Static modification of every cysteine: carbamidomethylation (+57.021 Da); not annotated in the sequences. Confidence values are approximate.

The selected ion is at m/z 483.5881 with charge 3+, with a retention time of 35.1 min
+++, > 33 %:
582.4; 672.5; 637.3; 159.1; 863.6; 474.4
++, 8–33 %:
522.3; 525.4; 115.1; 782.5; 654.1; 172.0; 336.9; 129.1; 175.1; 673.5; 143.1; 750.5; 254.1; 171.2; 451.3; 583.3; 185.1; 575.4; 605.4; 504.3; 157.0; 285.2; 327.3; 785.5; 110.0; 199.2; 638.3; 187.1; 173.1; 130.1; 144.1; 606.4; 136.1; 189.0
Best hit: AAPDTHALPASLER
Reliability: 99%
Mods: none
Chemical formula: C62H101N19O21
Theoretical neutral mass: 1447.7419 Da
Matched intensity: 31%
Backbone bonds with an ion: 7 of 13
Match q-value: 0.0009
From protein: Uncharacterized protein (TGME49_269290, S8GIN8)
Residues: 3260-3273
Precursor neutral mass: 1447.742 Da
Order taken from the database: D4-A7, S11-E13
Peak annotations: 110.0 (H immonium), 115.1 (a2), 143.1 (b2), 157.0 (y1-18), 175.1 (y1), 336.9 (y6^2+), 504.3 (y4), 575.4 (y5), 605.4 (y11^2+), 654.1 (y12^2+), 672.5 (y6), 673.5 (y6 iso1), 785.5 (y7)

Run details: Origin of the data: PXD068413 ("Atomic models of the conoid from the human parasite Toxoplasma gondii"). Material from Toxoplasma gondii was analysed. The peptides come from proteins digested with trypsin. Recorded on Orbitrap Eclipse. Fragment m/z values are accurate only to about 0.5.